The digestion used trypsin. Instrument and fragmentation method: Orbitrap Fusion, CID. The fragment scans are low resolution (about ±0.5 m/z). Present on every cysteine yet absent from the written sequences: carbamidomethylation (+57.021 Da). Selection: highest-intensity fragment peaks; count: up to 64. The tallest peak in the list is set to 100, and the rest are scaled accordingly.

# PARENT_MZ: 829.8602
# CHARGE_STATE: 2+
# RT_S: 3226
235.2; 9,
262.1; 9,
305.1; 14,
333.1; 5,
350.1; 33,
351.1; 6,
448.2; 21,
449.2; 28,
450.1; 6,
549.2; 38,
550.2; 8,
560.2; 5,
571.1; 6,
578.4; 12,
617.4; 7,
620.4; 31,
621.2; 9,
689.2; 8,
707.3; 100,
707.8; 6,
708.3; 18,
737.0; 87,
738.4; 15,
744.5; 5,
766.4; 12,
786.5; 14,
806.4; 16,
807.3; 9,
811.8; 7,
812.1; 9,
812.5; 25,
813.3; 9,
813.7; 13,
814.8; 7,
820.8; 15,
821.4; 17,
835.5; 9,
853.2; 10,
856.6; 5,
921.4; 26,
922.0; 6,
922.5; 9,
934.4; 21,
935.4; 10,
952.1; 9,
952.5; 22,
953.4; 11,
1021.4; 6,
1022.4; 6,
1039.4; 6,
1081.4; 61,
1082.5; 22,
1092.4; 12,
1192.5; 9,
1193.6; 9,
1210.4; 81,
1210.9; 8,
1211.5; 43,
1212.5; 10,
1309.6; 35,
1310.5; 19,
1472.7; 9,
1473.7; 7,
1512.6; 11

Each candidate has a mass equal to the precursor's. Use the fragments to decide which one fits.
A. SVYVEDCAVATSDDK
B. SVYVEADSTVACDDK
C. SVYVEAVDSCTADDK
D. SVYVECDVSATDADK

D
Tally of matched b and y ions: 13 for A, 14 for B, 14 for C and 23 for D.

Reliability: 99%
Peak annotations:
- y2, 262.1
- y3, 333.1
- b3, 350.1
- b3 13C, 351.1
- y4, 448.2
- b4, 449.2
- b4 13C, 450.1
- y5, 549.2
- y5 13C, 550.2
- b5-H2O, 560.2
- b5, 578.4
- y6, 620.4
- y6 13C, 621.2
- y7-H2O, 689.2
- y7, 707.3
- y13++, 737.0
- b6, 738.4
- y14++, 786.5
- y8, 806.4
- y8 13C, 807.3
- parent-H2O++, 820.8
- b7, 853.2
- y9, 921.4
- b8-H2O, 934.4
- b8-H2O 13C, 935.4
- b8, 952.5
- b8 13C, 953.4
- b9-H2O, 1021.4
- b9-NH3, 1022.4
- b9, 1039.4
- y10, 1081.4
- y10 13C, 1082.5
- b10-H2O, 1092.4
- y11-H2O, 1192.5
- b11-H2O, 1193.6
- y11, 1210.4
- y12, 1309.6
- y12 13C, 1310.5
- y13, 1472.7
- y13 13C, 1473.7
- b14, 1512.6